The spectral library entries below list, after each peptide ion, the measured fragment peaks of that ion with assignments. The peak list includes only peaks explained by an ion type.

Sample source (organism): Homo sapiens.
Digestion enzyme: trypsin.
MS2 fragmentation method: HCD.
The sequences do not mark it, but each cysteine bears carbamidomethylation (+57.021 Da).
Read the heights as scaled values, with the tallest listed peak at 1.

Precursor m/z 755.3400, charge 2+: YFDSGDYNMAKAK
- 120.081 ; intensité 0.300 = immonium F
- 129.103 ; intensité 0.347 = y1-H2O
- 130.087 ; intensité 0.084 = y1-NH3
- 136.076 ; intensité 0.871 = immonium Y
- 147.113 ; intensité 0.119 = y1
- 200.139 ; intensité 0.033 = y2-H2O
- 203.067 ; intensité 0.064 = int DS
- 218.150 ; intensité 0.180 = y2
- 260.088 ; intensité 0.025 = int DSG
- 263.103 ; intensité 0.036 = int FD
- 283.144 ; intensité 1.000 = a2
- 311.139 ; intensité 0.221 = b2
- 346.246 ; intensité 0.125 = y3
- 375.115 ; intensité 0.038 = int DSGD
- 417.282 ; intensité 0.099 = y4
- 426.166 ; intensité 0.147 = b3
- 542.759 ; intensité 0.119 = y10++
- 548.325 ; intensité 0.026 = y5
- 600.274 ; intensité 0.110 = y11++
- 662.365 ; intensité 0.077 = y6
- 673.806 ; intensité 0.163 = y12++
- 685.245 ; intensité 0.029 = b6
- 746.340 ; intensité 0.032 = precursor-H2O++
- 825.431 ; intensité 0.144 = y7
- 940.450 ; intensité 0.037 = y8
- 997.473 ; intensité 0.161 = y9
- 1084.509 ; intensité 0.240 = y10
- 1181.519 ; intensité 0.031 = y11-H2O
- 1182.526 ; intensité 0.032 = y11-H2O isotope
- 1199.538 ; intensité 0.552 = y11
- 1346.598 ; intensité 0.069 = y12
Probability: 99%

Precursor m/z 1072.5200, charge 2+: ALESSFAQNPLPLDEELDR
- 157.134 ; intensité 0.054 = a2
- 175.119 ; intensité 0.177 = y1
- 185.128 ; intensité 0.094 = b2
- 243.134 ; intensité 0.028 = int LE
- 617.291 ; intensité 0.076 = b6-H2O
- 661.315 ; intensité 0.148 = y5
- 706.340 ; intensité 0.049 = b7
- 776.339 ; intensité 0.077 = y6
- 834.401 ; intensité 0.026 = b8
- 931.419 ; intensité 0.059 = b9-NH3
- 968.467 ; intensité 0.049 = y8-H2O
- 986.478 ; intensité 0.748 = y8
- 1196.616 ; intensité 1.000 = y10
- 1293.623 ; intensité 0.051 = y11-NH3
- 1310.658 ; intensité 0.383 = y11
- 1421.688 ; intensité 0.157 = y12-NH3
- 1438.704 ; intensité 0.178 = y12
- 1509.754 ; intensité 0.231 = y13
- 1656.835 ; intensité 0.081 = y14
Probability: 99%

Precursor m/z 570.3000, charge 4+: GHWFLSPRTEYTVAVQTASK
- 110.072 ; intensité 0.243 = immonium H
- 120.081 ; intensité 0.147 = immonium F
- 129.102 ; intensité 0.425 = y1-H2O
- 130.087 ; intensité 0.163 = y1-NH3
- 136.076 ; intensité 0.282 = immonium Y
- 143.118 ; intensité 0.421 = int VA-CO
- 147.113 ; intensité 0.224 = y1
- 167.093 ; intensité 0.200 = a2
- 171.113 ; intensité 0.187 = int VA
- 177.077 ; intensité 0.073 = b2-H2O
- 195.088 ; intensité 1.000 = b2
- 216.134 ; intensité 0.136 = y2-H2O
- 228.135 ; intensité 0.068 = int VQ
- 234.145 ; intensité 0.263 = y2
- 305.182 ; intensité 0.084 = y3
- 381.167 ; intensité 0.524 = b3
- 406.231 ; intensité 0.392 = y4
- 516.281 ; intensité 0.261 = y5-H2O
- 517.261 ; intensité 0.382 = y5-NH3
- 528.237 ; intensité 0.202 = b4
- 534.289 ; intensité 0.636 = y5
- 606.301 ; intensité 0.179 = b10++
- 633.358 ; intensité 0.596 = y6
- 641.321 ; intensité 0.205 = b5
- 687.830 ; intensité 0.087 = b11++
- 688.332 ; intensité 0.141 = b11++ isotope
- 704.394 ; intensité 0.881 = y7
- 729.353 ; intensité 0.400 = b12-H2O++
- 738.355 ; intensité 0.182 = b12++
Probability: 90%

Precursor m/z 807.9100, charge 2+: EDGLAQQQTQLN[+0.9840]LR
- 175.120 ; intensité 0.280 = y1
- 227.067 ; intensité 0.152 = b2-H2O
- 242.151 ; intensité 0.092 = int GLA
- 286.139 ; intensité 0.504 = int DGL
- 288.202 ; intensité 1.000 = y2
- 302.098 ; intensité 0.323 = b3
- 397.169 ; intensité 0.159 = b4-H2O
- 403.229 ; intensité 0.191 = y3
- 468.211 ; intensité 0.159 = b5-H2O
- 486.224 ; intensité 0.094 = b5
- 516.315 ; intensité 0.095 = y4
- 644.369 ; intensité 0.149 = y5
- 745.420 ; intensité 0.124 = y6
- 873.475 ; intensité 0.169 = y7
- 1001.538 ; intensité 0.309 = y8
- 1129.602 ; intensité 0.304 = y9
- 1200.634 ; intensité 0.366 = y10
Probability: 99%

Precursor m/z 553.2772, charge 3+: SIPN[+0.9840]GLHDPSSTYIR
- 110.072 ; intensité 0.121 = immonium H
- 136.076 ; intensité 0.278 = immonium Y
- 143.118 ; intensité 0.123 = int GL-CO
- 171.113 ; intensité 0.059 = int GL
- 173.129 ; intensité 1.000 = a2
- 175.119 ; intensité 0.190 = y1
- 185.092 ; intensité 0.054 = int PS
- 201.124 ; intensité 0.212 = b2
- 213.087 ; intensité 0.101 = int PN[+0.9840]
- 253.093 ; intensité 0.059 = int HD
- 383.192 ; intensité 0.063 = int IPN[+0.9840]G
- 412.219 ; intensité 0.197 = y7++
- 423.198 ; intensité 0.062 = int N[+0.9840]GLH
- 486.573 ; intensité 0.243 = y13+++
- 520.252 ; intensité 0.071 = int PN[+0.9840]GLH
- 538.264 ; intensité 0.125 = y9++
- 623.316 ; intensité 0.173 = y11++
- 635.279 ; intensité 0.271 = int PN[+0.9840]GLHD
- 639.347 ; intensité 0.104 = y5
- 680.830 ; intensité 0.255 = y12++
- 720.349 ; intensité 0.082 = y13-H2O++
- 726.380 ; intensité 0.072 = y6
- 729.356 ; intensité 0.508 = y13++
- 823.432 ; intensité 0.507 = y7
- 938.460 ; intensité 0.114 = y8
- 1075.519 ; intensité 0.049 = y9
Probability: 99%